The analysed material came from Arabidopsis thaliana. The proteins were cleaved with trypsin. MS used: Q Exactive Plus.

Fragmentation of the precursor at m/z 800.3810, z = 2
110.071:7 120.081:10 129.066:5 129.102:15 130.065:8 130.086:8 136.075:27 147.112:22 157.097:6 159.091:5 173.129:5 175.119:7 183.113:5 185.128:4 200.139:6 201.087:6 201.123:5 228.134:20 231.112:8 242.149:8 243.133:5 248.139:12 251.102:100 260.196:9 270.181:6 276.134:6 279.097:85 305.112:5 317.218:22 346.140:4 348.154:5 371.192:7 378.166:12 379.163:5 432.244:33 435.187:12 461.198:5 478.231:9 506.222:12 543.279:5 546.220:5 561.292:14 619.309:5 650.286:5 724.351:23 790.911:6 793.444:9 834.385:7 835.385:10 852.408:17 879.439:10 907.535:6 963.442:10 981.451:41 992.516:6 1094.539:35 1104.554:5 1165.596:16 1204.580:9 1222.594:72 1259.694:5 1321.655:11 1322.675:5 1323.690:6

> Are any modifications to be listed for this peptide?
Yes; deamidation on N11.

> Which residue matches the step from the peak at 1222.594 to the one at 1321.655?
Gap: 99.061 | Match: valine (V) | Residue mass: 99.068

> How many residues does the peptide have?
14 amino acid residues.

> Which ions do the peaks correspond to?
y1 +K = 147.112, y2 +I = 260.196, y3 +G = 317.218, y4 +N[+0.9840] = 432.244, y5 +E = 561.292, y6 +Y = 724.351, y7 +Q = 852.408, y8 +E = 981.451, y9 +L = 1094.539, y11 +GA = 1222.594, y12 +V = 1321.655, b2 +DY = 279.097, b3 +V = 378.166, b4 +G = 435.187, b5 +A = 506.222, b6 +L = 619.309, y1-18 = 129.102, y1-17 = 130.086, y5-18 = 543.279, y7-17 = 835.385, y8-18 = 963.442, y11-18 = 1204.580, a2 = 251.102, a5 = 478.231, int. GA = 129.066, int. VG = 157.097, int. AL = 185.128, int. VGA = 228.134, int. GAL = 242.149, int. LE = 243.133, int. LEQ = 371.192, immonium Y = 136.075

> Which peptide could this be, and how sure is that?
* DYVGALEQYEN[+0.9840]GIK	firm, 99%

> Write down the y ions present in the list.
y1, y2, y3, y4, y5, y6, y7, y8, y9, y11 and y12.